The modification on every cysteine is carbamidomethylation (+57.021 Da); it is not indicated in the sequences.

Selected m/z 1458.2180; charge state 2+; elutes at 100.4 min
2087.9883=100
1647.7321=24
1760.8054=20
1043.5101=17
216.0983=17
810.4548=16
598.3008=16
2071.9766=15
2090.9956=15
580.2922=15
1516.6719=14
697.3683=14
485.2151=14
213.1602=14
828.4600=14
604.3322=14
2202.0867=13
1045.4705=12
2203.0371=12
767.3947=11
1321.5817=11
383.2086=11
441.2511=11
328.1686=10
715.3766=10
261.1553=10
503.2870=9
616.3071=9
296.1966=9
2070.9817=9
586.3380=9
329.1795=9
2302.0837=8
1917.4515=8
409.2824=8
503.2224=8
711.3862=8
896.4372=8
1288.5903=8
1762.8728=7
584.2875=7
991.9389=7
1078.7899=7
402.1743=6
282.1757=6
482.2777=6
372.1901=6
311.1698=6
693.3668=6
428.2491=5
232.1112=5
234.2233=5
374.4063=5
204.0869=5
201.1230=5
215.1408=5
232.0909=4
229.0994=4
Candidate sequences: {"VLSQWTLPMVLMTEQDFEYTLENK": 0.99}
Formula: C132H203N29O41S2
Mass error: +2.8 ppm
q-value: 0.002
Measured neutral mass: 2914.421 Da
Peptide ends: one end was not made by the enzyme
Residues the ladder does not order: V1-L2, S3-Q4, P8-V10, T13-D16, L21-E22, N23-K24
Peak assignments: 201.1230 (int LS); 213.1602 (b_2); 215.1408 (int TL); 216.0983 (int SQ); 229.0994 (int PM); 261.1553 (y_2); 282.1757 (b_3-H2O); 311.1698 (int LSQ-H2O); 328.1686 (int PMV); 329.1795 (int LSQ); 372.1901 (y_3-H2O); 402.1743 (int SQW); 428.2491 (b_4); 441.2511 (int LPMV); 503.2224 (int SQWT); 503.2870 (y_4); 604.3322 (y_5); 697.3683 (b_6-H2O); 715.3766 (b_6); 767.3947 (y_6); 810.4548 (b_7-H2O); 828.4600 (b_7); 896.4372 (y_7); 1043.5101 (y_8); 1516.6719 (y_12); 1647.7321 (y_13); 1760.8054 (y_14); 2087.9883 (y_17); 2302.0837 (y_19)

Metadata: Cleaved with trypsin. The fragments were produced by HCD.